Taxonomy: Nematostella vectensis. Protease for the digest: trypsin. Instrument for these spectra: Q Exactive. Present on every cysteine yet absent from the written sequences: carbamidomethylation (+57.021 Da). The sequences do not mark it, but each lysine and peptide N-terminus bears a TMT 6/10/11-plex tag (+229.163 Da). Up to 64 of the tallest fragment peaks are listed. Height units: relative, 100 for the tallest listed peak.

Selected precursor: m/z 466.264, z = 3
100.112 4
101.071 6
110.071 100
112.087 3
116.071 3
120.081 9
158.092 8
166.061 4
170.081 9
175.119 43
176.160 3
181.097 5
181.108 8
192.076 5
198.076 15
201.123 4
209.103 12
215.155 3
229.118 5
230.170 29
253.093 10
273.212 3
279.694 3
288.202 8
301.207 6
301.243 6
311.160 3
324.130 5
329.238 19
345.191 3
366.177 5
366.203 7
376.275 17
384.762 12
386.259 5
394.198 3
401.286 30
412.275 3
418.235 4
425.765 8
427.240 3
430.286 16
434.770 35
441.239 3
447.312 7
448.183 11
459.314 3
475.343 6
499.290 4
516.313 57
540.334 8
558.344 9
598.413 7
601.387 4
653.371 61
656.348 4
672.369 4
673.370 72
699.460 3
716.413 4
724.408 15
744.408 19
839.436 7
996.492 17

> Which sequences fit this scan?
VTQDAHDILR
Assignment confidence: 0.99
Alternatives: n/a

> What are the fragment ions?
  101.07 Q immonium
  110.07 H immonium
  112.09 R-NH3 immonium
  158.09 y1-NH3
  175.12 y1
  181.11 internal AH-CO
  201.12 internal DI-CO
  209.10 internal AH
  229.12 internal DI
  230.17 whole tag
  253.09 internal HD
  288.20 y2
  301.24 a1
  324.13 internal DAH
  329.24 b1
  366.18 internal HDI
  401.29 y3
  412.28 b2-H2O
  430.29 b2
  441.24 b6²⁺
  499.29 y4-NH3
  516.31 y4
  540.33 b3-H2O
  558.34 b3
  653.37 y5
  656.35 b4-NH3
  673.37 b4
  716.41 a5
  724.41 y6
  744.41 b5
  839.44 y7
  996.49 b7

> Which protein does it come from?
Nucleoside diphosphate kinase-like domain-containing protein (NEMVEDRAFT_v1g220197, A7T003), residues 1294 to 1303.

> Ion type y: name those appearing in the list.
y1, y2, y3, y4, y5, y6 and y7.

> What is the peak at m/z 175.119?
The signal at m/z 175.119 is annotated y1: the last residue (R), charge 1+.